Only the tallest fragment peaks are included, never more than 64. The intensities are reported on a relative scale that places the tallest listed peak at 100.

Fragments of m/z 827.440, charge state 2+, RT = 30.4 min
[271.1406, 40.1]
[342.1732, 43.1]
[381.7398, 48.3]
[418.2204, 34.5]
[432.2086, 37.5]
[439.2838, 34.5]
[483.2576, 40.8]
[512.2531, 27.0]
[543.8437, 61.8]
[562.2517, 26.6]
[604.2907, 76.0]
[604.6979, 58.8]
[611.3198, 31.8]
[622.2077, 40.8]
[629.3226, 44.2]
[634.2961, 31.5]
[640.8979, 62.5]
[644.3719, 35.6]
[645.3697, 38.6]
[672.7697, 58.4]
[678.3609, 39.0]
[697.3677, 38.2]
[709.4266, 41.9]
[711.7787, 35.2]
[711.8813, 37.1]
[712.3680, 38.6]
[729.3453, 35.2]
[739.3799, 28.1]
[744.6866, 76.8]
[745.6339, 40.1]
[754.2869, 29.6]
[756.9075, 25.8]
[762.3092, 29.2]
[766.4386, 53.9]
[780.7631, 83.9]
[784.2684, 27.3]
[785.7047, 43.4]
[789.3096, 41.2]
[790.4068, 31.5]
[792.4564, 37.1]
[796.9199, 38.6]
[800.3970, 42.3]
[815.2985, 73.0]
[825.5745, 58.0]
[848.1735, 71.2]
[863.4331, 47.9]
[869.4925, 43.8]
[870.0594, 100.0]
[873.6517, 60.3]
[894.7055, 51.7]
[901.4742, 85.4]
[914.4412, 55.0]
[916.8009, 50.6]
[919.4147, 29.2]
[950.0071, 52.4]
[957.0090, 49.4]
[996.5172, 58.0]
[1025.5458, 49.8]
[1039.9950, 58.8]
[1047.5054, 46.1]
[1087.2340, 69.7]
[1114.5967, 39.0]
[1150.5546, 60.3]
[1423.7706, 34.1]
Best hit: AAAQSTVYAFSARPLT, probability 0.90
Mods: none; Formula: C74H116N20O23; Monoisotopic mass: 1652.8522 Da; Explained intensity: 14%; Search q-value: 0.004; Protein match: Glutathione peroxidase 1 (Gpx1, P11352); Protein's organism: Mus musculus; Order not shown by the fragments: A1-Q4, S5-V7, Y8-A9, S11-T16
Annotation: 342.1732 [b4+]; 512.2531 [b6-H2O+]; 611.3198 [b7-H2O+]; 629.3226 [b7+]; 644.3719 [y6+]; 711.8813 [y13-H2O++]; 712.3680 [y13-NH3++]; 863.4331 [b9+]; 1025.5458 [y9+]; 1150.5546 [b12-H2O+]

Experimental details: The material is from Mus musculus. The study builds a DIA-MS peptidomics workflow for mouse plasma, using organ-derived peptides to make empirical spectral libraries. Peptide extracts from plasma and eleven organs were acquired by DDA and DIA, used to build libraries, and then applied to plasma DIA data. Sample details: material: liver; extract: endogenous peptide extract. No protease was added before measurement. Instrument: timsTOF HT.